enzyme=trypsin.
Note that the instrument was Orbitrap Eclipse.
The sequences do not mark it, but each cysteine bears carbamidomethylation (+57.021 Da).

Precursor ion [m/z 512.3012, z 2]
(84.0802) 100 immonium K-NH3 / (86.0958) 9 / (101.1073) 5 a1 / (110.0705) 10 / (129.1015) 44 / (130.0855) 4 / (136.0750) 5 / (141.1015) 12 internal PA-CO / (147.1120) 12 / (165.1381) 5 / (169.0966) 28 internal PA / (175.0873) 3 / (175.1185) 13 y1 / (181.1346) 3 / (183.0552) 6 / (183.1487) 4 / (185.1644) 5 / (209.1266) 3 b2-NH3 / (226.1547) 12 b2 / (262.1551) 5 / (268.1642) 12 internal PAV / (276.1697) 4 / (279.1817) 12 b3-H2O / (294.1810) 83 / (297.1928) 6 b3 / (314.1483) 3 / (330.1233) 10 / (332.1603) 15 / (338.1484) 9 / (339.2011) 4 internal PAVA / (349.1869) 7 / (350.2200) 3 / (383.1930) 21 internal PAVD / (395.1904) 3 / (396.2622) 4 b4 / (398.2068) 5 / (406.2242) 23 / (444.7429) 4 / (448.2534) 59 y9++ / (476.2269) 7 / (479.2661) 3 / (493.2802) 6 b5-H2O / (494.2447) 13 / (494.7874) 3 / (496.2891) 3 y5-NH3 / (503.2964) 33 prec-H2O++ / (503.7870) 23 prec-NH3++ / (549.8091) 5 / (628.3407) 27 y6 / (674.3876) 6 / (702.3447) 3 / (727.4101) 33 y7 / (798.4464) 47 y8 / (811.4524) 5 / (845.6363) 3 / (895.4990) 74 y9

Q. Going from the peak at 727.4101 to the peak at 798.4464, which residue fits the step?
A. The match is alanine (A): gap 71.0363, residue mass 71.0371.

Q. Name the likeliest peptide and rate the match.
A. {"KPAVDPAVAR": "99%"}

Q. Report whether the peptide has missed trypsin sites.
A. No.